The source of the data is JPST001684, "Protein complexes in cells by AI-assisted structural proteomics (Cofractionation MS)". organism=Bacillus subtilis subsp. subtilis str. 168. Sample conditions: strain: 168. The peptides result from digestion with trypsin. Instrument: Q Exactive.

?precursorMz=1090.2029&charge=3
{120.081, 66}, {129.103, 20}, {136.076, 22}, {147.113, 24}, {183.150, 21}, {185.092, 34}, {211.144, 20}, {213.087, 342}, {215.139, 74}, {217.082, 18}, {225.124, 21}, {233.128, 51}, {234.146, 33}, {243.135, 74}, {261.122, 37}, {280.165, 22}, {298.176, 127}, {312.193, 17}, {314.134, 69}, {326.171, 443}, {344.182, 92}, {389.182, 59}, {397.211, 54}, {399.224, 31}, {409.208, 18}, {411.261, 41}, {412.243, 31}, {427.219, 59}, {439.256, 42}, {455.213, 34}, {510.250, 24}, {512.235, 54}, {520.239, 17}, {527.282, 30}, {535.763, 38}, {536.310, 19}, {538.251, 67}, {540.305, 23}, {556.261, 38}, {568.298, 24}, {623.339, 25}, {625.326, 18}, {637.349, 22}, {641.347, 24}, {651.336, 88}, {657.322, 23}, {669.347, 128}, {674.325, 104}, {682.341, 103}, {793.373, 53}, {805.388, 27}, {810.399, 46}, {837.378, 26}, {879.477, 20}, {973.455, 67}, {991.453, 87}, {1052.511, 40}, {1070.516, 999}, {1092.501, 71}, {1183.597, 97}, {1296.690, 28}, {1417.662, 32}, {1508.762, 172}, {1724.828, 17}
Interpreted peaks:
147.113,y(1) +K
234.146,y(2) +S
397.211,y(3) +Y
512.235,y(4) +D
625.326,y(5) +L
682.341,y(6) +G
810.399,y(7) +Q
973.455,y(8) +Y
1070.516,y(9) +P
535.763,y(9)^2
1183.597,y(10) +I
1296.690,y(11) +L
1508.762,y(13) +PD
1724.828,y(15) +DT
243.135,b(2) +EL
344.182,b(3) +T
556.261,b(5) +PD
669.347,b(6) +I
879.477,b(8) +PI
129.103,y(1)-H2O
793.373,y(7)-NH3
1052.511,y(9)-H2O
225.124,b(2)-H2O
326.171,b(3)-H2O
538.251,b(5)-H2O
651.336,b(6)-H2O
215.139,a(2)
641.347,a(6)
183.150,int(IP-CO)
185.092,int(PD-CO)
211.144,int(IP)
213.087,int(PD)
217.082,int(DT)
233.128,int(PY-CO)
261.122,int(PY)
312.193,int(LTP)
314.134,int(TPD)
389.182,int(PYQ)
427.219,int(LTPD)
439.256,int(DIPI)
527.282,int(PITTN)
536.310,int(PDIPI)
120.081,immonium F
136.076,immonium Y
Call: ELTPDIPITTNFMADTPDLIPYQGLDYSK
Certainty: confident, 99%
Modifications: none; Molecular formula: C148H226N32O49S; Monoisotopic mass: 3267.5897 Da; Mass error: -0.9 ppm; Matched intensity: 83%; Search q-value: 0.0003; Organism: Bacillus subtilis; Stretches of unproven order: E1-L2, P4-D5, P7-I8, T9-A14, D15-T16, P17-D18